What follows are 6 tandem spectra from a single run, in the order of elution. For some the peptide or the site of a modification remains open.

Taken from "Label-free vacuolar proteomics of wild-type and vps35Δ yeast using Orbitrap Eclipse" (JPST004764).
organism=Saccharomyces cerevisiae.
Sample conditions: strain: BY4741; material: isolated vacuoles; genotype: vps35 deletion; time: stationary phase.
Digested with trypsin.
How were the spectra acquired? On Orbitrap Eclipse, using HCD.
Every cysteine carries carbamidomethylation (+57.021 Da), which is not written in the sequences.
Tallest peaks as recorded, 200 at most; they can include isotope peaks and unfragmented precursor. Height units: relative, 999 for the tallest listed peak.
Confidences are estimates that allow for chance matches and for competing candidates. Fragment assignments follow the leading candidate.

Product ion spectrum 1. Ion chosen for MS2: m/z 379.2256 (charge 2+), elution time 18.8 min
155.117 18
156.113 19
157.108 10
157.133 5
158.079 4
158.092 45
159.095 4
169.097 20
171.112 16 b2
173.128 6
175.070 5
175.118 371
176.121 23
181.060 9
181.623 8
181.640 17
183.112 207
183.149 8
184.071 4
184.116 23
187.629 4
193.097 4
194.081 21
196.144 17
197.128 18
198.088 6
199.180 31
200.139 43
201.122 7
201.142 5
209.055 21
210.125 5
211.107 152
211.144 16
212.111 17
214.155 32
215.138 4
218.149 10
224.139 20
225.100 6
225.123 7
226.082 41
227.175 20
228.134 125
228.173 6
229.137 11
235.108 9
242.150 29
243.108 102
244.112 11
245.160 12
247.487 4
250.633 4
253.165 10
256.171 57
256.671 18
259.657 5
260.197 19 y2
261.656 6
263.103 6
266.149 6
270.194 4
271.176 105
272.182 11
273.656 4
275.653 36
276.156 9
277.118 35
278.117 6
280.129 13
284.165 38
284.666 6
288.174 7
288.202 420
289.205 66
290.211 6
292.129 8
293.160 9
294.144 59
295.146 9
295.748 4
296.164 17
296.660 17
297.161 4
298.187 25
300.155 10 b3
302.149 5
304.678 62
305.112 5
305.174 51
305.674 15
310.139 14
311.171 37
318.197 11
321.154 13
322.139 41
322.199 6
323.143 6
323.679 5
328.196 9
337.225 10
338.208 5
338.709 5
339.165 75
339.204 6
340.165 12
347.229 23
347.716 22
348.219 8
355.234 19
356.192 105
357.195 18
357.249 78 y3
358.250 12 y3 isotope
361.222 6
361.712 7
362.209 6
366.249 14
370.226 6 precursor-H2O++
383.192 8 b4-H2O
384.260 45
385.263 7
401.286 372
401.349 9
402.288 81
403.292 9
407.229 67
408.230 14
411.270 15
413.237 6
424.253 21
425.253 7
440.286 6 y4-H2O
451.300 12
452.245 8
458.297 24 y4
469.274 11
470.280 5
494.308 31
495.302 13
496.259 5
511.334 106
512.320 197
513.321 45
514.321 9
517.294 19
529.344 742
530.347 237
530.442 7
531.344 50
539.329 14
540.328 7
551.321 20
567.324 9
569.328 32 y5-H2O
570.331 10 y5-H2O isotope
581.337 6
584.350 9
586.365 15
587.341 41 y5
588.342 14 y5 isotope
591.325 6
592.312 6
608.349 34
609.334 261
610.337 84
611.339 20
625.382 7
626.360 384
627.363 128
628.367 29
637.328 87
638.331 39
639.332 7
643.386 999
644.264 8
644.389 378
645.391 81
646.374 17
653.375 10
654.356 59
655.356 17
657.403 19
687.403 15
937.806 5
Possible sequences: {"GLETPLK": "90%"}
Matched intensity: 3%; Precursor neutral mass: 756.437 Da

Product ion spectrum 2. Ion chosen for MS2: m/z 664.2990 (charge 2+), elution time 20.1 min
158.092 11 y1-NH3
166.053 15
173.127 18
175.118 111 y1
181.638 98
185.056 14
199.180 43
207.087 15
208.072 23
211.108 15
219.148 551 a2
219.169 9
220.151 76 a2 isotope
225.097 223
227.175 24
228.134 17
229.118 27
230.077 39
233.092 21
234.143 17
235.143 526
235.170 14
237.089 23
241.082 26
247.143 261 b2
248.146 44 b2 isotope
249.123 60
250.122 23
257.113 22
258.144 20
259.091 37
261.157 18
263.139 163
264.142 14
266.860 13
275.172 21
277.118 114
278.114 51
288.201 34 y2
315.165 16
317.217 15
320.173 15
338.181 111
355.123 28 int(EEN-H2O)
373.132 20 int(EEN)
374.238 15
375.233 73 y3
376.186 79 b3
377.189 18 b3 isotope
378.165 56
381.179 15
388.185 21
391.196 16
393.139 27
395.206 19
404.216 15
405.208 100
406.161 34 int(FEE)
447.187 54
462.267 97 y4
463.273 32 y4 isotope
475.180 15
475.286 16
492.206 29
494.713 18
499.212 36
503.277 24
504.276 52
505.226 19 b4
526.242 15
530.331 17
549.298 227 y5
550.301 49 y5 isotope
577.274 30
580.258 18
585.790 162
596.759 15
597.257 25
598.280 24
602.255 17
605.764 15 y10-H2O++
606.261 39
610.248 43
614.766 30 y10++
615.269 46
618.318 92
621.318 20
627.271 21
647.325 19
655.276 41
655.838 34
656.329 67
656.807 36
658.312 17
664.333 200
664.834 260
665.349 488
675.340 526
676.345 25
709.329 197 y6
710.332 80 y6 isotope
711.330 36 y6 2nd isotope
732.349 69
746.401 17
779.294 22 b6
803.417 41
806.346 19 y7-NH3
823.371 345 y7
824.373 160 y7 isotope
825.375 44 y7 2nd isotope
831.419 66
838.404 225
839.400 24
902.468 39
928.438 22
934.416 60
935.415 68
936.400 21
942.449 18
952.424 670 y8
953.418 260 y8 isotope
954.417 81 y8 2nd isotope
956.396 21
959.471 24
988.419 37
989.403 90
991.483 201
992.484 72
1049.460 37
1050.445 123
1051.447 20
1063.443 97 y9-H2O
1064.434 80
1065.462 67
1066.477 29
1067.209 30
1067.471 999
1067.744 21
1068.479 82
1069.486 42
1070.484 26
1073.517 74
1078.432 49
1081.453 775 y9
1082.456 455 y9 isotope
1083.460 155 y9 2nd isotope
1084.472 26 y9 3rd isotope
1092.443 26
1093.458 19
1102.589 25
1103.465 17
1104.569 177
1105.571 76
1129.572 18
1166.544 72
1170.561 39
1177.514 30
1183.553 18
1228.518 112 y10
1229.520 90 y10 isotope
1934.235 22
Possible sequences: {"VFEENCSSSLR": "99%"}
Matched intensity: 40%; Precursor neutral mass: 1326.583 Da

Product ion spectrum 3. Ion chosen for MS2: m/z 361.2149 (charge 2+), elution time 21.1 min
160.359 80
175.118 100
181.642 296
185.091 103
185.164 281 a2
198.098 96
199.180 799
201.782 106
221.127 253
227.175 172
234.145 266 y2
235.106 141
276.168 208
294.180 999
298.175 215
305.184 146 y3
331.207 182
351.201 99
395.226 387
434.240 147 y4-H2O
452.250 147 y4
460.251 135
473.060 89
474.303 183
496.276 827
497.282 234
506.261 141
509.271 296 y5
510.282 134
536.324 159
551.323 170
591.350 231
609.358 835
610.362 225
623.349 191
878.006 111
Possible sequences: {"VLGFASK": "90%"}
Matched intensity: 14%; Precursor neutral mass: 720.415 Da

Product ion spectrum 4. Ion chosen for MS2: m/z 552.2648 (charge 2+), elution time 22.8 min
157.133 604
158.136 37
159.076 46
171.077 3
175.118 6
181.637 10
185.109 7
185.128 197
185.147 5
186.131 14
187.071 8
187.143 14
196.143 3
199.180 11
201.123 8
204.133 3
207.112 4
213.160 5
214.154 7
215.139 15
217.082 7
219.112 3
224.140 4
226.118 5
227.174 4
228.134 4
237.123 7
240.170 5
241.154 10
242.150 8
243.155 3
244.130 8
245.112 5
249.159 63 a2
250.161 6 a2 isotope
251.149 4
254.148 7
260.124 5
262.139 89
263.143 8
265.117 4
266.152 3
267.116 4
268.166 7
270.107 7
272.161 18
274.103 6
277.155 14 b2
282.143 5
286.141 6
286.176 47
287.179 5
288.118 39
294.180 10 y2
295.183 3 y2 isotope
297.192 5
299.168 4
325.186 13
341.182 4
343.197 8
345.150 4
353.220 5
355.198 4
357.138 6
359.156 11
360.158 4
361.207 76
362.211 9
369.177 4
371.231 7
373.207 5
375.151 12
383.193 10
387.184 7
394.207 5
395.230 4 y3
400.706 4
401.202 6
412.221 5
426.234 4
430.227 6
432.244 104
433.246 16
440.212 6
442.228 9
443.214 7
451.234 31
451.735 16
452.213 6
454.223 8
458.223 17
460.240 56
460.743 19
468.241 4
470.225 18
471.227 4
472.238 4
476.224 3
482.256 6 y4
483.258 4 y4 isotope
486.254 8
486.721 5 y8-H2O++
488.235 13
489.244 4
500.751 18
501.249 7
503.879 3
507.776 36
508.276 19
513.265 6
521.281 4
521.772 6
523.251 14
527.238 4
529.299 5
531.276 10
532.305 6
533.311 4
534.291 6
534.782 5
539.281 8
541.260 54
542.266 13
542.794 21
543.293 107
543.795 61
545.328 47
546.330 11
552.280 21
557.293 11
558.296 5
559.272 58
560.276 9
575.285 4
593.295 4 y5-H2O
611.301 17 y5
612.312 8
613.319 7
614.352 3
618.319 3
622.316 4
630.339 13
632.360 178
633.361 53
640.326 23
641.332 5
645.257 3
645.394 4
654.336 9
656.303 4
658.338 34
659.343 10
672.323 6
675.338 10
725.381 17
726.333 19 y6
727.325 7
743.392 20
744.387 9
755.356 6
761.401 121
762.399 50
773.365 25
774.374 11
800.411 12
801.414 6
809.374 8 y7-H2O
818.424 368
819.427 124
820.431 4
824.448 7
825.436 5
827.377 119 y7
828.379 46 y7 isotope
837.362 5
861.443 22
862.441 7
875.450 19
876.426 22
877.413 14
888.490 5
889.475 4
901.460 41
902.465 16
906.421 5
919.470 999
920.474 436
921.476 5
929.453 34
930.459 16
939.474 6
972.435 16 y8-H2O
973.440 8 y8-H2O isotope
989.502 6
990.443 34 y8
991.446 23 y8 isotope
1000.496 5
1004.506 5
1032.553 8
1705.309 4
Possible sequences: {"LYTDESTFK": "90%"}
Matched intensity: 7%; Precursor neutral mass: 1102.515 Da

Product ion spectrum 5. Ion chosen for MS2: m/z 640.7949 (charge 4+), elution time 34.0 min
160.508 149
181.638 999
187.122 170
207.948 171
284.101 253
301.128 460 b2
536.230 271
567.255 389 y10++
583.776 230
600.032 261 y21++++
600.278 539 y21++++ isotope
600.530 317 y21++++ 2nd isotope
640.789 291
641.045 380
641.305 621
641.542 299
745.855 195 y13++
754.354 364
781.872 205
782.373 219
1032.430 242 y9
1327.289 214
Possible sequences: {"YHESLMTHAMLITGCHVDETSK": "60%"}
Precursor neutral mass: 2559.150 Da

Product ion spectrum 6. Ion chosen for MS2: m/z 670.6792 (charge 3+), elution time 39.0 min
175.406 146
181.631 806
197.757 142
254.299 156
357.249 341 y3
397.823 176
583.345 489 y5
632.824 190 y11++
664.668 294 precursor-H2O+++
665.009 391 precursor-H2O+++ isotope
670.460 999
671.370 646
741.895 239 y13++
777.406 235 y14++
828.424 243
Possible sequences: {"QNITAFAHEQSSIPEPLK": "90%"}
Matched intensity: 40%; Precursor neutral mass: 2009.016 Da